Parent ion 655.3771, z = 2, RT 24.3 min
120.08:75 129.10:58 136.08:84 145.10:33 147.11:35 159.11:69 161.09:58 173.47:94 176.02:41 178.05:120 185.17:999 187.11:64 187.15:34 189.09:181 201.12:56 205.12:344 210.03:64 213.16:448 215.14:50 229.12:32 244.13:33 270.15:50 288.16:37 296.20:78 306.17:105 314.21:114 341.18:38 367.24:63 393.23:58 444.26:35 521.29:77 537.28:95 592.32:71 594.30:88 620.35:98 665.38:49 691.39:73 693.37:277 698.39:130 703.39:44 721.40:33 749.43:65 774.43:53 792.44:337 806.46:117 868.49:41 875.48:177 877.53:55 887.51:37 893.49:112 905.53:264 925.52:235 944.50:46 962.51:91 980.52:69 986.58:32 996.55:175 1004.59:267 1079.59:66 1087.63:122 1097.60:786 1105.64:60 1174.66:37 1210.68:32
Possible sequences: {"VITAGGIHGVVTSV": "almost certain"}
Formula: C58H100N16O18
Monoisotopic mass: 1308.7402 Da
Mass error: -0.4 ppm
Matched intensity: 67%
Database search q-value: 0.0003
Observed mass: 1308.740 Da
Cleavage: one end was not made by the enzyme
Order not fixed by the main ion series: G6-I7, S13-V14
Interpreted peaks:
120.08 75 n/a
129.10 58 n/a
136.08 84 n/a
145.10 33 n/a
147.11 35 n/a
159.11 69 n/a
161.09 58 int. TS-CO
173.47 94 n/a
176.02 41 n/a
178.05 120 n/a
185.17 999 a2
187.11 64 y2-H2O
187.15 34 int. IT-CO
189.09 181 int. TS
201.12 56 int. VT
205.12 344 y2
210.03 64 n/a
213.16 448 b2
215.14 50 int. IT
229.12 32 n/a
244.13 33 n/a
270.15 50 n/a
288.16 37 y3-H2O
296.20 78 b3-H2O
306.17 105 y3
314.21 114 b3
341.18 38 n/a
367.24 63 b4-H2O
393.23 58 int. HGVV
444.26 35 b10-H2O++
521.29 77 n/a
537.28 95 n/a
592.32 71 n/a
594.30 88 n/a
620.35 98 n/a
665.38 49 n/a
691.39 73 n/a
693.37 277 n/a
698.39 130 y7
703.39 44 n/a
721.40 33 n/a
749.43 65 b8
774.43 53 n/a
792.44 337 n/a
806.46 117 b9
868.49 41 y9
875.48 177 n/a
877.53 55 a10
887.51 37 b10-H2O
893.49 112 n/a
905.53 264 b10
925.52 235 y10
944.50 46 n/a
962.51 91 n/a
980.52 69 n/a
986.58 32 b11-H2O
996.55 175 y11
1004.59 267 b11
1079.59 66 y12-H2O
1087.63 122 b12-H2O
1097.60 786 y12
1105.64 60 b12
1174.66 37 b13-H2O
1210.68 32 y13

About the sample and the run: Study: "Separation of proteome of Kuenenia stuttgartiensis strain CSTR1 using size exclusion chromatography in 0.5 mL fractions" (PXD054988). Species: Candidatus Kuenenia stuttgartensis. Enzymatic digestion was performed using trypsin. Acquired on Orbitrap Fusion with HCD.